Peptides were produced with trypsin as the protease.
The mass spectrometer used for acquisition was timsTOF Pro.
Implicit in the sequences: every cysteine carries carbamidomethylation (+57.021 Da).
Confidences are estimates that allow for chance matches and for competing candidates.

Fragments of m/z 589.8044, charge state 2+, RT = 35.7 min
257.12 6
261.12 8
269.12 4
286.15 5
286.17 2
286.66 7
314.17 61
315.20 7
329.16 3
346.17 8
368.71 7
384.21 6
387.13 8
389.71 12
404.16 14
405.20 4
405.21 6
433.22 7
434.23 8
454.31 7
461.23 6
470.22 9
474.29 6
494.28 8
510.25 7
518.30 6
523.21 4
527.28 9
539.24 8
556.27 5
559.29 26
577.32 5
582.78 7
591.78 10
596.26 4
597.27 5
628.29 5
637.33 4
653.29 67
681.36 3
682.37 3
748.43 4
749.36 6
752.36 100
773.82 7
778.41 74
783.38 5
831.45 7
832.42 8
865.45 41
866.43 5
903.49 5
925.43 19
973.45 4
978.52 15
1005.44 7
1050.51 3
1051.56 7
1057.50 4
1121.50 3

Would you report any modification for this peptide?
Negative.

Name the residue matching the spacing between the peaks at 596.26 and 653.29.
The distance between the peaks is 57.03, which fits the residue mass of glycine (G), 57.02.

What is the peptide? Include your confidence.
AEIIVGGNYDK
Estimated probability: 0.99

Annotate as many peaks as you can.
b3 314.17
y8++ 433.22
y4 539.24
y5 596.26
y6 653.29
y7 752.36
y8 865.45
y9 978.52

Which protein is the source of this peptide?
L-glutamate gamma-semialdehyde dehydrogenase (BKM63_09760, A0A1J7CK39), residues 391 to 401 (other genes whose proteins hold it: 1).

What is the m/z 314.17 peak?
m/z 314.17 represents b3, namely the first 3 residues (AEI), charge 1+.

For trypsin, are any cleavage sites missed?
None were missed.

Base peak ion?
The signal at m/z 752.36 is annotated y7: the last 7 residues (VGGNYDK), charge 1+.